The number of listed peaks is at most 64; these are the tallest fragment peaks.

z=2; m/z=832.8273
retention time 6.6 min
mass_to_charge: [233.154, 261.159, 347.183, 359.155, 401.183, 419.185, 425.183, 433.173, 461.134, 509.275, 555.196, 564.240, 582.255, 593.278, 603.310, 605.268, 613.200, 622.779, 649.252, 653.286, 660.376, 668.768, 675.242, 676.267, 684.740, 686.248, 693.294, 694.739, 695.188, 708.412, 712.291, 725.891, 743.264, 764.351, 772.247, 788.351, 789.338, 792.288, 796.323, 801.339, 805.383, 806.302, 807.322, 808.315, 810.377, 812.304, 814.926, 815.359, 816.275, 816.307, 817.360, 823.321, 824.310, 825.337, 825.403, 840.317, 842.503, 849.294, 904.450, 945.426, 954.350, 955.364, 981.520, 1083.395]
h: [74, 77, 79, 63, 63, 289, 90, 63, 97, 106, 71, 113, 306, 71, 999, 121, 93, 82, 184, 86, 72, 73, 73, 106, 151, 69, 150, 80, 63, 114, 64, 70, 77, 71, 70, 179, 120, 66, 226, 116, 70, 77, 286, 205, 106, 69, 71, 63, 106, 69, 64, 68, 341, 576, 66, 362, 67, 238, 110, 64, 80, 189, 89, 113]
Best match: LFYNDYNEYEDR, carrying an aluminium ion in place of three protons (+23.958 Da) at an undetermined site (prob. 40%)
Annotation:
* 261.159 = b2
* 401.183 = y3-H2O
* 419.185 = y3
* 425.183 = int(FYN)
* 555.196 = y8-H2O^2+
* 564.240 = y4-H2O
* 582.255 = y4
* 693.294 = y5-H2O
* 807.322 = y6-H2O
* 808.315 = y6-NH3
* 824.310 = prec-NH3^2+
* 825.337 = y6
* 840.317 = b6
* 954.350 = b7
* 1083.395 = b8

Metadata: Material from Acetivibrio thermocellus DSM 2360 was analysed. Experimental condition: strain: DSM 2360; material: secretome; medium: MTC medium with cellobiose. Proteins were digested with trypsin. Instrument used: timsTOF HT.